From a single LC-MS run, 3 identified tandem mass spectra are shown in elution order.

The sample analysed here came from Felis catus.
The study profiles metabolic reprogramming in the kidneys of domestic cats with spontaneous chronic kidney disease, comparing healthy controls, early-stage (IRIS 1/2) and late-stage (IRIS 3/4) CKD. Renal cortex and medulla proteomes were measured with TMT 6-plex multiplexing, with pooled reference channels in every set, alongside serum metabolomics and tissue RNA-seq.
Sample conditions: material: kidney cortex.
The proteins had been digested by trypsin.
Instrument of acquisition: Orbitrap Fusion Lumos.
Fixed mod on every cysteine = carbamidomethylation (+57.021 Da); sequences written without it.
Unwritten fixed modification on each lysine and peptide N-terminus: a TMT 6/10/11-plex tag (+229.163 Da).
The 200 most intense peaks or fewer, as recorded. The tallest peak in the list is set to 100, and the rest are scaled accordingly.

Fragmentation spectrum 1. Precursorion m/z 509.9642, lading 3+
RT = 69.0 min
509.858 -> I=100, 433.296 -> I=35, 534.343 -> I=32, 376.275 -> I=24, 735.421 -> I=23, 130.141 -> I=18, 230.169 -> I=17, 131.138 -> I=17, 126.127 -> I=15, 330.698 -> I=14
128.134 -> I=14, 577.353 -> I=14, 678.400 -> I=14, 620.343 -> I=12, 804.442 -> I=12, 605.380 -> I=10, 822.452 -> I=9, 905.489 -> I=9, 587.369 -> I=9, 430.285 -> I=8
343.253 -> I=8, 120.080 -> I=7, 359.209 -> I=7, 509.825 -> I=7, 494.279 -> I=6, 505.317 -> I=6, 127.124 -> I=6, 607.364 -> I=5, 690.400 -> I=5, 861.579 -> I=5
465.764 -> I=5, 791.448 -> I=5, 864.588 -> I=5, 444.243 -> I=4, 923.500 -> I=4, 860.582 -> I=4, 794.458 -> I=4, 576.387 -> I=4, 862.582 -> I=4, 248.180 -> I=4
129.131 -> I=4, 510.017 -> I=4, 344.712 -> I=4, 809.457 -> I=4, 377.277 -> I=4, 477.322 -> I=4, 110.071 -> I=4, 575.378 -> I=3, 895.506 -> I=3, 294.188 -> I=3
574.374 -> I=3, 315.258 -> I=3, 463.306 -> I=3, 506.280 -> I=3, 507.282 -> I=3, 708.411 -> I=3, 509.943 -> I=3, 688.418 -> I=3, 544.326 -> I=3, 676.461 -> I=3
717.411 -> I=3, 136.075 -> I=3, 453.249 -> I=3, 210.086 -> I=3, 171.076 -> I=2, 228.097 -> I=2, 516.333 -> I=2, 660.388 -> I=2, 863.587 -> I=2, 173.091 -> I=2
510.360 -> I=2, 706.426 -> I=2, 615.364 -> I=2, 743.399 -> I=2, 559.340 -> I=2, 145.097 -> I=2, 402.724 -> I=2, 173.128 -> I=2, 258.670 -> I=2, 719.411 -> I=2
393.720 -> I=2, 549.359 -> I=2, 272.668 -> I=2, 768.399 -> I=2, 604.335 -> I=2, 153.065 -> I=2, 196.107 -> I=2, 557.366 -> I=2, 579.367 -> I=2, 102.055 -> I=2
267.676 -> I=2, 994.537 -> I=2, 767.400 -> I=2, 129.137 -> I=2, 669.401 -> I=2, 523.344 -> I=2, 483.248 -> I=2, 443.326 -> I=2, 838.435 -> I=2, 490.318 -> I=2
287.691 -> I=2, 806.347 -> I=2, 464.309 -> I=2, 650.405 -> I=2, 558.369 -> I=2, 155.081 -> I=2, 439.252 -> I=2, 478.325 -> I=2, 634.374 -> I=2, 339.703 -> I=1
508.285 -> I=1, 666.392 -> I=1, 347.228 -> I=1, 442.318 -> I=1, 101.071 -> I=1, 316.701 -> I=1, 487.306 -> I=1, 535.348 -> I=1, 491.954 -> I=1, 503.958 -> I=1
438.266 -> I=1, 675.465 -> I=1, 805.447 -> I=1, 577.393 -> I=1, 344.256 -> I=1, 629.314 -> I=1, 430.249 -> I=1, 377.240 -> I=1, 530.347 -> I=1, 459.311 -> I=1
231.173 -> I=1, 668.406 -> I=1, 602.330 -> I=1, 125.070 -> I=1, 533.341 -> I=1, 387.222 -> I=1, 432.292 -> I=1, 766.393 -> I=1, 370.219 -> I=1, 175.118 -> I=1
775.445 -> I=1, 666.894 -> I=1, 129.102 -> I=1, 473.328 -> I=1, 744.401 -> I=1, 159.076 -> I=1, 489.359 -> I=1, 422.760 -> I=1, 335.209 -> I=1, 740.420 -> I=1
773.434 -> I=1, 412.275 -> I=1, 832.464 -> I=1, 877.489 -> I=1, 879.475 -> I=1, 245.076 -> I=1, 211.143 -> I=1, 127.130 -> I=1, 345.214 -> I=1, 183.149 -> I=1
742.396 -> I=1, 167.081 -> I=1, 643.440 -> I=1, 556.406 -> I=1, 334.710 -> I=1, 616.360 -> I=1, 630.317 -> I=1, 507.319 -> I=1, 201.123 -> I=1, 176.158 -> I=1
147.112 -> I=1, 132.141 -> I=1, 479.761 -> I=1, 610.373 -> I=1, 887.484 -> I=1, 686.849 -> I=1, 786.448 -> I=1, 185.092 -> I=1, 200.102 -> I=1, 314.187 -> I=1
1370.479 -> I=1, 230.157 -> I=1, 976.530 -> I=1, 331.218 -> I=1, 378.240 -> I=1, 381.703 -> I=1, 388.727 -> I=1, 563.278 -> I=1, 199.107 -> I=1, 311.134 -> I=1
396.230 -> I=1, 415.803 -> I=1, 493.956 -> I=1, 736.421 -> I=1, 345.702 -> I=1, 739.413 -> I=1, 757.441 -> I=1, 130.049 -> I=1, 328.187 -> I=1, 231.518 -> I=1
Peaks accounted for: [(376.275, "y1 +K"), (433.296, "y2 +G"), (534.343, "y3 +T"), (267.676, "y3 2+"), (605.380, "y4 +A"), (706.426, "y5 +T"), (343.253, "b1 +I"), (430.285, "b2 +S"), (577.353, "b3 +F"), (678.400, "b4 +T"), (735.421, "b5 +G"), (822.452, "b6 +S"), (923.500, "b7 +T"), (994.537, "b8 +A"), (516.333, "y3-H2O"), (258.670, "y3-H2O 2+"), (587.369, "y4-H2O"), (294.188, "y4-H2O 2+"), (688.418, "y5-H2O"), (344.712, "y5-H2O 2+"), (775.445, "y6-H2O"), (832.464, "y7-H2O"), (412.275, "b2-H2O"), (559.340, "b3-H2O"), (660.388, "b4-H2O"), (717.411, "b5-H2O"), (804.442, "b6-H2O"), (905.489, "b7-H2O"), (976.530, "b8-H2O"), (315.258, "a1"), (549.359, "a3"), (650.405, "a4"), (794.458, "a6"), (895.506, "a7"), (503.958, "precursor-H2O 3+"), (145.097, "int. TA-CO"), (155.081, "int. TA-H2O"), (159.076, "int. TG"), (173.091, "int. TA"), (120.080, "Imm-F"), (230.169, "tag ion"), (126.127, "tag reporter"), (127.124, "tag reporter"), (127.130, "tag reporter"), (128.134, "tag reporter"), (129.131, "tag reporter"), (129.137, "tag reporter"), (130.141, "tag reporter"), (131.138, "tag reporter"), (132.141, "tag reporter isotope"), (231.173, "tag ion isotope"), (344.256, "b1 isotope"), (345.214, "y5-H2O 2+ isotope"), (377.277, "y1 isotope"), (535.348, "y3 isotope"), (736.421, "b5 isotope"), (805.447, "b6-H2O isotope")]
Rank 1: ISFTGSTATGK (confident, 99%)
Protein: Succinate-semialdehyde dehydrogenase (ALDH5A1, A0ABI7ZDB1)
Residues: 268-278
Neutral mass: 1526.871 Da
Stretches of unproven order: none

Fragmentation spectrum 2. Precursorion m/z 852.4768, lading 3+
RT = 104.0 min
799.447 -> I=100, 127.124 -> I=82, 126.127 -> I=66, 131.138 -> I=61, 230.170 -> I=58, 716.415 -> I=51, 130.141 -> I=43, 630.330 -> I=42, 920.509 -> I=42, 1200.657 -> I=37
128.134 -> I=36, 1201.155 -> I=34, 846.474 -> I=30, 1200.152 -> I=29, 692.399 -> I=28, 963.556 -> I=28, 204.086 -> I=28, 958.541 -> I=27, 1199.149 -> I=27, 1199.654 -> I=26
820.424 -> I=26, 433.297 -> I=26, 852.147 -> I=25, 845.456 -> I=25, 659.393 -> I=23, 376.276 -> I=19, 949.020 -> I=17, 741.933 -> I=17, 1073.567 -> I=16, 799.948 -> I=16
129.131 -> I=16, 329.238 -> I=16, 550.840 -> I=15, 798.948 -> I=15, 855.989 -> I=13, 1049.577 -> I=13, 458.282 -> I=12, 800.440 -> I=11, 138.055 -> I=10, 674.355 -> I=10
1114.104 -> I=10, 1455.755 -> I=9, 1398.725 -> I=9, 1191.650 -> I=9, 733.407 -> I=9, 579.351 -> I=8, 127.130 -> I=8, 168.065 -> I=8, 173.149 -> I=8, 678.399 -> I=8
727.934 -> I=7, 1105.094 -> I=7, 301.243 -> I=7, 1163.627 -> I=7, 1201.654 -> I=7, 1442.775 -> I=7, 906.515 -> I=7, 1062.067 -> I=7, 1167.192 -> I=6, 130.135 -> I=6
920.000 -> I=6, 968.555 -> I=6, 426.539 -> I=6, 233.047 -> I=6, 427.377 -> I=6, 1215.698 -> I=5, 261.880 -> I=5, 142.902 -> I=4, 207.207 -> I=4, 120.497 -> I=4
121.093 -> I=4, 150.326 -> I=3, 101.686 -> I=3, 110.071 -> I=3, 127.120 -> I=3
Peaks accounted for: [(376.276, "y1 +K"), (433.297, "y2 +G"), (659.393, "y4 +PE"), (716.415, "y5 +G"), (845.456, "y6 +E"), (958.541, "y7 +I"), (1073.567, "y8 +D"), (1398.725, "y11 +PEV"), (1455.755, "y12 +G"), (963.556, "y14 2+ +LK"), (1049.577, "y16 2+ +GD"), (1114.104, "y17 2+ +E"), (329.238, "b1 +V"), (458.282, "b2 +E"), (630.330, "b4 +GD"), (550.840, "b6 2+ +LK"), (579.351, "b7 2+ +G"), (692.399, "b9 2+ +PE"), (741.933, "b10 2+ +V"), (799.447, "b11 2+ +D"), (855.989, "b12 2+ +I"), (920.509, "b13 2+ +E"), (949.020, "b14 2+ +G"), (1062.067, "b16 2+ +PE"), (1105.094, "y17-H2O 2+"), (301.243, "a1"), (846.474, "precursor-H2O 3+"), (230.170, "tag ion"), (126.127, "tag reporter"), (127.120, "tag reporter"), (127.124, "tag reporter"), (127.130, "tag reporter"), (128.134, "tag reporter"), (129.131, "tag reporter"), (130.135, "tag reporter"), (130.141, "tag reporter"), (131.138, "tag reporter"), (799.948, "b11 2+ isotope")]
Rank 1: VEGDLKGPEVDIEGPEGK (confident, 99%)
Protein: AHNAK nucleoprotein (AHNAK, A0ABI8ARF9)
Residues: 4394-4411
Neutral mass: 2554.409 Da
Stretches of unproven order: G3-D4, L5-K6, P8-E9, P15-E16

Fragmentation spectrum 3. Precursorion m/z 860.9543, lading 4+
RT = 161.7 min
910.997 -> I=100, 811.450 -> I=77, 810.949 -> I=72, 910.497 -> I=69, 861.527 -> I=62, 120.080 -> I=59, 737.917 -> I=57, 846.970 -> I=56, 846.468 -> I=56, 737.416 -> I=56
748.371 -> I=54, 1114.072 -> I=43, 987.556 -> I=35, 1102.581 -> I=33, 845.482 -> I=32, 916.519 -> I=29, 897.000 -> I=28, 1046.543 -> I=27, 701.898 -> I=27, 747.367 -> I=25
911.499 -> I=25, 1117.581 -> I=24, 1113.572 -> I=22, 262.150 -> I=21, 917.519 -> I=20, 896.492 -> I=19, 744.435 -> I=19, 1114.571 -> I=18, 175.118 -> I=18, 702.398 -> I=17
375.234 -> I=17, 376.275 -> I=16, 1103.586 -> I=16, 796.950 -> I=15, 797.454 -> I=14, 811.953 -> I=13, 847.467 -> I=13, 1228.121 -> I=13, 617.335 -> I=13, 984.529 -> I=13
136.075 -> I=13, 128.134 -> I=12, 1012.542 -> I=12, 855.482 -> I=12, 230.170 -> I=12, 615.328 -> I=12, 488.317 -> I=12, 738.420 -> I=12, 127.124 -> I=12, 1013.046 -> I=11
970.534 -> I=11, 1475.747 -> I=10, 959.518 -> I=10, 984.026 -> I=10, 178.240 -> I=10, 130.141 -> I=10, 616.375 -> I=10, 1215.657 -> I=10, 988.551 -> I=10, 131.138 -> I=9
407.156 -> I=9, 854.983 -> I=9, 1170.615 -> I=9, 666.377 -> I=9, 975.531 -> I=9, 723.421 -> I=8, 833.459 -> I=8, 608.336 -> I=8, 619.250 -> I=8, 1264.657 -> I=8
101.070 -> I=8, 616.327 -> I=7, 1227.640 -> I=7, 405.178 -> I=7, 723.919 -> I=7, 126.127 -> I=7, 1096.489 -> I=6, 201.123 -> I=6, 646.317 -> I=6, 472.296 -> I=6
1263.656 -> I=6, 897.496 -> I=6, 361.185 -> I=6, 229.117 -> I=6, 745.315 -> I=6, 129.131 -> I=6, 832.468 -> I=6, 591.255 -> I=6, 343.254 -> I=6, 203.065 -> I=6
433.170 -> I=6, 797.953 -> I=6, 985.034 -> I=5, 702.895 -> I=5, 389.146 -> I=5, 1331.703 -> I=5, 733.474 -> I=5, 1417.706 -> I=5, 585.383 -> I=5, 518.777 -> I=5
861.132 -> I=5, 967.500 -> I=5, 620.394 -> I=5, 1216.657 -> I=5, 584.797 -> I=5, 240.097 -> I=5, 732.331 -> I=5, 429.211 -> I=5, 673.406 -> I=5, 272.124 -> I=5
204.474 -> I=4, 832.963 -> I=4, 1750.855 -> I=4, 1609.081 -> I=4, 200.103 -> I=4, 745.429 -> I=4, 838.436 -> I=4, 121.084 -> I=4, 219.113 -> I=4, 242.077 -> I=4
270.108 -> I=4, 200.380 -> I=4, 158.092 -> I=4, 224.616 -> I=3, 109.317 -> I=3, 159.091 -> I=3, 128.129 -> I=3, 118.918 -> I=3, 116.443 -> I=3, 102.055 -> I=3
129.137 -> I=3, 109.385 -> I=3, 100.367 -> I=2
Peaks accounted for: [(175.118, "y1 +R"), (262.150, "y2 +S"), (375.234, "y3 +L"), (488.317, "y4 +L"), (616.375, "y5 +Q"), (744.435, "y6 +Q"), (845.482, "y7 +T"), (916.519, "y8 +A"), (987.556, "y9 +A"), (1102.581, "y10 +D"), (1215.657, "y11 +L"), (608.336, "y11 2+"), (343.254, "b1 +L"), (472.296, "b2 +E"), (585.383, "b3 +L"), (666.377, "b9 2+"), (701.898, "b10 2+ +A"), (737.416, "b11 2+ +A"), (810.949, "b12 2+ +F"), (846.468, "b13 2+ +A"), (910.497, "b14 2+ +Q"), (984.026, "b15 2+ +F"), (1012.542, "b16 2+ +G"), (1113.572, "b18 2+ +SD"), (158.092, "y1-NH3"), (970.534, "y9-NH3"), (200.103, "int. AQ"), (201.123, "int. LS"), (203.065, "int. SD"), (219.113, "int. AF"), (229.117, "int. EV"), (361.185, "int. AAFA"), (407.156, "int. FGSD"), (429.211, "int. ATQQ"), (101.070, "Imm-Q"), (102.055, "Imm-E"), (120.080, "Imm-F"), (136.075, "Imm-Y"), (230.170, "tag ion"), (126.127, "tag reporter"), (127.124, "tag reporter"), (128.129, "tag reporter"), (128.134, "tag reporter"), (129.131, "tag reporter"), (129.137, "tag reporter"), (130.141, "tag reporter"), (131.138, "tag reporter"), (121.084, "Imm-F isotope"), (702.398, "b10 2+ isotope"), (702.895, "b10 2+ 2nd isotope"), (737.917, "b11 2+ isotope"), (738.420, "b11 2+ 2nd isotope"), (811.450, "b12 2+ isotope"), (811.953, "b12 2+ 2nd isotope"), (846.970, "b13 2+ isotope"), (847.467, "b13 2+ 2nd isotope"), (910.997, "b14 2+ isotope"), (911.499, "b14 2+ 2nd isotope"), (917.519, "y8 isotope"), (984.529, "b15 2+ isotope"), (985.034, "b15 2+ 2nd isotope"), (988.551, "y9 isotope"), (1013.046, "b16 2+ isotope"), (1103.586, "y10 isotope"), (1114.072, "b18 2+ isotope"), (1114.571, "b18 2+ 2nd isotope"), (1216.657, "y11 isotope")]
Rank 1: LELAQYREVAAFAQFGSDLDAATQQLLSR (confident, 99%)
Protein: ATP synthase subunit alpha (ATP5F1A, A0ABI7YD11)
Residues: 435-463
Neutral mass: 3439.788 Da
Stretches of unproven order: A4-V9, S17-D18